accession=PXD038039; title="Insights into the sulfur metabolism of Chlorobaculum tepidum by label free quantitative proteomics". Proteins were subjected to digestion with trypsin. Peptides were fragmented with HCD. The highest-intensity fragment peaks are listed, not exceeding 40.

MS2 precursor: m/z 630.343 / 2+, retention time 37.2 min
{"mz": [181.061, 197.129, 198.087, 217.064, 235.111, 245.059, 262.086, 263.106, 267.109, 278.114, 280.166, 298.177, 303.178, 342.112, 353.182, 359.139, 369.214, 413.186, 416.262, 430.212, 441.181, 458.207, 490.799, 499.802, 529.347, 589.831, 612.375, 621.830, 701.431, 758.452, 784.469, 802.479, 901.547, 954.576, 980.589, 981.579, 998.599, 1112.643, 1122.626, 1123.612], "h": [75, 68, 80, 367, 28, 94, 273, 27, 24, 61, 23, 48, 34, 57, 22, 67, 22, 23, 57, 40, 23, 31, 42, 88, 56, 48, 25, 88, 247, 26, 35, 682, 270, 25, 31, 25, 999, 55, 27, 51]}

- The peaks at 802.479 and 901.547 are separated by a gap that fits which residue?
  Observed difference: 99.068. Matching residue: valine (V). Residue mass: 99.068.

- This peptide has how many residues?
  The peptide has 11 residues.

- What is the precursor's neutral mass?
  Neutral mass = 2 × (m/z − 1.00728) = 1258.671 Da.

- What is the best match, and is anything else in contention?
  M[+15.9949]NPVTATILQR
Confidence in the match: 99%

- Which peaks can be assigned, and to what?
  y2 (303.178), y3 (416.262), y4 (529.347), y6 (701.431), y7 (802.479), y8 (901.547), y9 (998.599), y9++ (499.802), y10 (1112.643), b2 (262.086), b3 (359.139), b4 (458.207), y7-H2O (784.469), y9-H2O (980.589), y9-NH3 (981.579), y9-H2O++ (490.799), b2-CH4SO (198.087), b2-NH3 (245.059), b3-NH3 (342.112), b4-NH3 (441.181), a4 (430.212), precursor-NH3++ (621.830), internal PV (197.129), internal PVT-H2O (280.166), internal PVT (298.177), internal PVTA (369.214)

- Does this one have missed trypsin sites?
  No missed cleavages.

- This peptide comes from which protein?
  Bifunctional ligase/repressor BirA (birA, Q8KGB5), residues 1 to 11.

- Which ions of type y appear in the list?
  y2, y3, y4, y6, y7, y8, y9 and y10.